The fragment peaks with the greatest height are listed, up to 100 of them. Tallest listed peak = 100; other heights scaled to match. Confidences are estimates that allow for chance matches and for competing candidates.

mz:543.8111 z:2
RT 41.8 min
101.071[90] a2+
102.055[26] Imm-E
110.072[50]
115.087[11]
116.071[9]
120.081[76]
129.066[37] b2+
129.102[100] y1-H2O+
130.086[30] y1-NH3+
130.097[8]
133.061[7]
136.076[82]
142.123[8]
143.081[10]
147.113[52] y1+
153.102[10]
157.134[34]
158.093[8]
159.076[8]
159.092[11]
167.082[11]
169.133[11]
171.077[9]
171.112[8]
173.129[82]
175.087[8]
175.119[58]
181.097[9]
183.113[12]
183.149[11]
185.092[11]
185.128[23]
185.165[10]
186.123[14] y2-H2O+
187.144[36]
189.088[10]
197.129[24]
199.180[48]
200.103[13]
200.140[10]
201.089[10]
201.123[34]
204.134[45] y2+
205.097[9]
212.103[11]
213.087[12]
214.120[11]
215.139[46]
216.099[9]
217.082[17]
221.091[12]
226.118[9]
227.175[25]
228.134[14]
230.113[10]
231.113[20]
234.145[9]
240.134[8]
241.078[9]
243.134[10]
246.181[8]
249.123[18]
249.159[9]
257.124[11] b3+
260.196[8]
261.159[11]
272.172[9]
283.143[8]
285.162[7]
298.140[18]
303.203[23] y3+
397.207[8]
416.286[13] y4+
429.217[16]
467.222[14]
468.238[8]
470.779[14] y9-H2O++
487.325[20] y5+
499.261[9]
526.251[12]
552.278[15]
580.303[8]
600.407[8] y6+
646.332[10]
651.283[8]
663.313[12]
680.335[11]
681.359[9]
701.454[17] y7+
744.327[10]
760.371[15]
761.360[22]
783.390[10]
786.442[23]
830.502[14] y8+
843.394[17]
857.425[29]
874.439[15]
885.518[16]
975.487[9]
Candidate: GAQETIALVGK (confident, 99%)
PTMs: none
Bonds covered: 9 of 10
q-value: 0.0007
From protein: Granny smith, isoform F (grsm, A0A0C4FEI8)
Location: 391-401

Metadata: Taxon: Drosophila melanogaster. Proteins were cut into peptides with trypsin. Spectra were recorded on Q Exactive using HCD fragmentation.